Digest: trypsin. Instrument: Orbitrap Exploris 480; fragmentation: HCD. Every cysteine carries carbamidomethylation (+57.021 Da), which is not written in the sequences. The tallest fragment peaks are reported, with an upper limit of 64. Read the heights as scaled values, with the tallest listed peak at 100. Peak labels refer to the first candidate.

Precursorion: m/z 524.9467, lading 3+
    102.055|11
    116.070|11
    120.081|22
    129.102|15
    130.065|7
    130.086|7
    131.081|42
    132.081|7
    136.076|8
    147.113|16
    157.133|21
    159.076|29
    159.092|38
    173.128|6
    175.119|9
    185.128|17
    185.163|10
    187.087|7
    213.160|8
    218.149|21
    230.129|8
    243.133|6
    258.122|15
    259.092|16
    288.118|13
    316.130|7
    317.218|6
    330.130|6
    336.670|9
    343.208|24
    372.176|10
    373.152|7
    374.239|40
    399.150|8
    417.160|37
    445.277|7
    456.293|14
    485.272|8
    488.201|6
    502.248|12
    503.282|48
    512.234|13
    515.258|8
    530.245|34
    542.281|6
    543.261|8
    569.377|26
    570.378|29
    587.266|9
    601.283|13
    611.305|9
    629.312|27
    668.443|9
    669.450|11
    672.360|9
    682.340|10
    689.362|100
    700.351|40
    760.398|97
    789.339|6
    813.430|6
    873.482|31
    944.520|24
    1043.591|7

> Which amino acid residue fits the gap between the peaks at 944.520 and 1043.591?
Gap of 99.071 observed, consistent with residue mass 99.068 for valine (V).

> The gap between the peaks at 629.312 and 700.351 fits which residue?
Gap: 71.039 | Match: alanine (A) | Residue mass: 71.037

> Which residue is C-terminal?
Lysine, written K.

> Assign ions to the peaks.
147.113 [y_1 +K] | 218.149 [y_2 +A] | 317.218 [y_3 +V] | 374.239 [y_4 +G] | 503.282 [y_5 +E] | 689.362 [y_6 +W] | 760.398 [y_7 +A] | 873.482 [y_8 +L] | 944.520 [y_9 +A] | 1043.591 [y_10 +V] | 159.076 [b_2 +SA] | 288.118 [b_3 +E] | 417.160 [b_4 +E] | 530.245 [b_5 +I] | 629.312 [b_6 +V] | 700.351 [b_7 +A] | 813.430 [b_8 +L] | 129.102 [y_1-H2O] | 130.086 [y_1-NH3] | 485.272 [y_5-H2O] | 336.670 [y_6-NH3++] | 399.150 [b_4-H2O] | 512.234 [b_5-H2O] | 611.305 [b_6-H2O] | 682.340 [b_7-H2O] | 131.081 [a_2] | 502.248 [a_5] | 672.360 [a_7] | 157.133 [internal-AL-CO] | 185.128 [internal-AL] | 185.163 [internal-IV-CO] | 213.160 [internal-IV] | 230.129 [internal-AW-CO] | 243.133 [internal-EI] | 258.122 [internal-AW] | 259.092 [internal-EE] | 316.130 [internal-WE] | 330.130 [internal-AEE] | 372.176 [internal-EEI] | 373.152 [internal-WEG] | 102.055 [immonium E] | 159.092 [immonium W]

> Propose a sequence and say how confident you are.
#1 SAEEIVALAWEGVAK, probability 0.99
Likely also present: SDSNLDGVLVLIPAR/3 at m/z 523.63, with 175.119 [y_1] | 343.208 [y_3] | 456.293 [y_4] | 569.377 [y_5] | 668.443 [y_6]